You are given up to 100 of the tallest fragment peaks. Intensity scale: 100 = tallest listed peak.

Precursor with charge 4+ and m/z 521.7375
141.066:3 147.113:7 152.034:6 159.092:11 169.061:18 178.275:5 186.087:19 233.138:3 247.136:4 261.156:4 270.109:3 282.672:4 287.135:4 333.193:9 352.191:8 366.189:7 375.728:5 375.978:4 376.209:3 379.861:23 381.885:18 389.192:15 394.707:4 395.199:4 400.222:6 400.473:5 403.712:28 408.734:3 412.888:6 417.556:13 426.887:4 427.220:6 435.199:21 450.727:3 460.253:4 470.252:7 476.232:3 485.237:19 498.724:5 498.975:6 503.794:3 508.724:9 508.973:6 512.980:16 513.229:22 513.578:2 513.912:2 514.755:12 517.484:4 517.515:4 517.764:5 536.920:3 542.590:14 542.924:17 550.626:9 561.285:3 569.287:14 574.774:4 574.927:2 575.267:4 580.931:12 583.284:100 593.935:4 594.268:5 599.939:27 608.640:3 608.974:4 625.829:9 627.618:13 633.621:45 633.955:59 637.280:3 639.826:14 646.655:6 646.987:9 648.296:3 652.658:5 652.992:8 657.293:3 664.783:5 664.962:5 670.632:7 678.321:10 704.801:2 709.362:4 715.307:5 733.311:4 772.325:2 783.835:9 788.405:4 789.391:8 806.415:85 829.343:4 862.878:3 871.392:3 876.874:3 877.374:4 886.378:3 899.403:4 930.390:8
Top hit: GQTGN(deam)SSRGPGDGGNRDHWK, probability 85%
Modified residues: deamidation on N5 | Calculated monoisotopic mass: 2082.9216 Da | Precursor error: -0.3 ppm | Intensity explained: 30% | Bonds covered: 10 of 19 | From protein: Eukaryotic translation initiation factor 4B (EIF4B, P23588) | Order not fixed by the main ion series: G1-Q2, S7-R8, G9-D12, G13-D17
Fragment ions: 147.11 is y1, 333.19 is y2, 470.25 is y3, 485.24 is y8++, 648.30 is y12++, 513.58 is y14+++, 542.59 is y15+++, 580.93 is y16+++, 899.40 is y17++, 599.94 is y17+++, 633.62 is y18+++, 186.09 is b2, 287.14 is b3, 476.23 is y8-H2O++, 169.06 is b2-NH3, 270.11 is b3-NH3, 772.33 is b8-NH3, 829.34 is b9-NH3, 517.48 is precursor-NH3++++, 159.09 is immonium W, 513.91 is y14+++ 13C, 542.92 is y15+++ 13C, 633.96 is y18+++ 13C

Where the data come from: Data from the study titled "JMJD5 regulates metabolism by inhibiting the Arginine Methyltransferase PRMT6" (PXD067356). Species in the dataset: Homo sapiens and Mus musculus. Recorded for this sample: genotype: JMJD5 catalytically dead mutant. The protein sample was treated with trypsin for digestion. Spectra were recorded on Orbitrap Fusion Lumos using HCD fragmentation.